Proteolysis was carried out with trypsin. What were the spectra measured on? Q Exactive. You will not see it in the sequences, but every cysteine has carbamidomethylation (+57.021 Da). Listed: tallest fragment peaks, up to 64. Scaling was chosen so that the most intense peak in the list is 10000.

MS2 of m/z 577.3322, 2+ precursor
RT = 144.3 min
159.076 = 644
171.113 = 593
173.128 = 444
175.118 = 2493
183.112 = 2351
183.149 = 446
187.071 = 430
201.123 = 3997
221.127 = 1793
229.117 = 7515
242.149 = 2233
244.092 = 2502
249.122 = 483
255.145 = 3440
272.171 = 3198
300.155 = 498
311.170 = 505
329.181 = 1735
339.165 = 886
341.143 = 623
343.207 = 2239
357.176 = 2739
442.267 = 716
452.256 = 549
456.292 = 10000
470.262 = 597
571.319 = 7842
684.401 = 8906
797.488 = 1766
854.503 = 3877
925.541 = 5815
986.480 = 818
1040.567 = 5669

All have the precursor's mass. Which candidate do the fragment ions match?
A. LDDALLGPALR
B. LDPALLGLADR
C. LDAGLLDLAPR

Candidate C.

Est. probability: 99%
Peak identities: y1+ = 175.118, y2+ = 272.171, y3+ = 343.207, y4+ = 456.292, y5+ = 571.319, y6+ = 684.401, y7+ = 797.488, y8+ = 854.503, y9+ = 925.541, y10+ = 1040.567, b2+ = 229.117, b3+ = 300.155, b4+ = 357.176, b5+ = 470.262, y2-NH3+ = 255.145, b4-H2O+ = 339.165, a2+ = 201.123, a4+ = 329.181, a5+ = 442.267, internal DA-CO = 159.076, internal GL = 171.113, internal DA = 187.071, internal AGL = 242.149, internal DAG = 244.092